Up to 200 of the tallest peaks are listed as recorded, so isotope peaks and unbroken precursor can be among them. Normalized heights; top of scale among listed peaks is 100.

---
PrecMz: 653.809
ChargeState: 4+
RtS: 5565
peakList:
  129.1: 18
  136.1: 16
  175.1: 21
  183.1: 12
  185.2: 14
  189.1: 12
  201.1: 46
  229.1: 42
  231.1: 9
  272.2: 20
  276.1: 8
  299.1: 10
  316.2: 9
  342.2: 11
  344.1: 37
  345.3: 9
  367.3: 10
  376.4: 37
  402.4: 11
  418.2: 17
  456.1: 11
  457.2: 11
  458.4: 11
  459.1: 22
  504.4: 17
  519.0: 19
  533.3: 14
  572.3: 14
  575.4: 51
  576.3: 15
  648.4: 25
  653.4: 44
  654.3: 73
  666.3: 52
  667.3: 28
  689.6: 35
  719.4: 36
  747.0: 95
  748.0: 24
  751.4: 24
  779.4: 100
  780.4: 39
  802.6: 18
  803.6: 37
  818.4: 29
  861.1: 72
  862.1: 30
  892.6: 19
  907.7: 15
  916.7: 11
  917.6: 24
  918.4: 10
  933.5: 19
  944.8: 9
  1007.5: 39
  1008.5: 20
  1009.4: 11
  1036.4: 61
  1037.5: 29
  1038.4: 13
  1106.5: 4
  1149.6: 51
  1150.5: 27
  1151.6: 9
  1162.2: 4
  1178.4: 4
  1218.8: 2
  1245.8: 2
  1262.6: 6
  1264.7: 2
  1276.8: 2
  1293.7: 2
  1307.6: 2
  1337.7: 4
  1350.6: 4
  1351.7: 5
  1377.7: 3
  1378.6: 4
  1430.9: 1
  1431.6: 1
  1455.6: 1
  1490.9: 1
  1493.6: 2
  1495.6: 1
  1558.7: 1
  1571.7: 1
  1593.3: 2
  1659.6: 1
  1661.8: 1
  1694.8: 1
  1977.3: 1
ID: LEHGDGGILDLDDILCDVADDKDR (near certain)
Mods: none
Formula: C108H174N30O43S
Theoretical neutral mass: 2611.2072 Da
Share of listed intensity explained: 59%
Cleavages seen: 17 of 23
Measured neutral mass: 2611.207 Da
Residues whose order the peaks leave open: L1-G7
Marked peaks: b8+ 779.4, y13++ 747.0, y15++ 861.1, y9+ 1036.4, b7+ 666.3, y10++ 575.4, y10+ 1149.6, b8+ 13C 780.4, b10+ 1007.5, y14++ 803.6, y6+ 719.4, y12++ 689.6, y7+ 818.4, y9+ 13C 1037.5, b7+ 13C 667.3, y10+ 13C 1150.5, y5+ 648.4, y16++ 917.6, a8+ 751.4, y1+ 175.1, b10+ 13C 1008.5, y2-H2O+ 272.2, b9+ 892.6, y9++ 519.0, y8+ 933.5, y3+ 418.2, b10++ 504.4, y4+ 533.3, y11+ 1262.6, b22++ 1162.2, b13+ 1350.6, y12+ 1377.7

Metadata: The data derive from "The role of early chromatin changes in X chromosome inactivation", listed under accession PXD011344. Species of origin: Mus musculus. Sample conditions: strain: TX1072 female embryonic stem cell line or derived clone; material: embryonic stem cell nuclear extract; extract: anti-FLAG immunoprecipitation, on-bead digest. The sample was digested using trypsin. Instrument: Orbitrap Fusion (fragmentation by HCD). Fragments were measured at unit resolution, so match them within 0.5 m/z.